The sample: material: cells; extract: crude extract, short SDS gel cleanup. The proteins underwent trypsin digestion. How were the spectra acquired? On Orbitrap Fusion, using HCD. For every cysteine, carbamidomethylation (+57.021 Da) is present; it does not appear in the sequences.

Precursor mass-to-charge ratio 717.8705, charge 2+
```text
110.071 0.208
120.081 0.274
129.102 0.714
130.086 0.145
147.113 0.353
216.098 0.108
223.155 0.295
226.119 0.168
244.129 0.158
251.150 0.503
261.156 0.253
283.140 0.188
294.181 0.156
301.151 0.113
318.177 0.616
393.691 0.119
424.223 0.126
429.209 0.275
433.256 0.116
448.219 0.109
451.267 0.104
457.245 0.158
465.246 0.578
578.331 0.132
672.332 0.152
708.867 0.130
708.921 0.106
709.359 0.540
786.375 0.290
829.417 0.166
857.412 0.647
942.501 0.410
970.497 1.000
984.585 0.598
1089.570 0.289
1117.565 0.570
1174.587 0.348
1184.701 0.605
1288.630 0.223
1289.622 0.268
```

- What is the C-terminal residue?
  That is lysine (K).

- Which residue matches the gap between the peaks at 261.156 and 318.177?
  Gap 57.021: glycine (G), residue mass 57.021.

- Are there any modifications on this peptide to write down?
  The answer is no.

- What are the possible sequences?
  RGEESINALFGNK [0.99]

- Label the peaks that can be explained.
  {"imm. F": 120.081, "y1-H2O": 129.102, "y1-NH3": 130.086, "y1": 147.113, "y2-NH3": 244.129, "y2": 261.156, "y3-NH3": 301.151, "y3": 318.177, "b7++": 393.691, "b8++": 429.209, "y4-NH3": 448.219, "y4": 465.246, "y5": 578.331, "b6": 672.332, "precursor-H2O++": 708.867, "precursor-NH3++": 709.359, "b7": 786.375, "a8": 829.417, "b8": 857.412, "a9": 942.501, "b9": 970.497, "a10": 1089.570, "b10": 1117.565, "b11": 1174.587, "b12": 1288.630}

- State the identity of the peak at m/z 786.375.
  At m/z 786.375: b7, corresponding to the first 7 residues (RGEESIN), charge 1+.

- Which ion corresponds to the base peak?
  The annotation at m/z 970.497 is b9, which stands for the first 9 residues (RGEESINAL), charge 1+.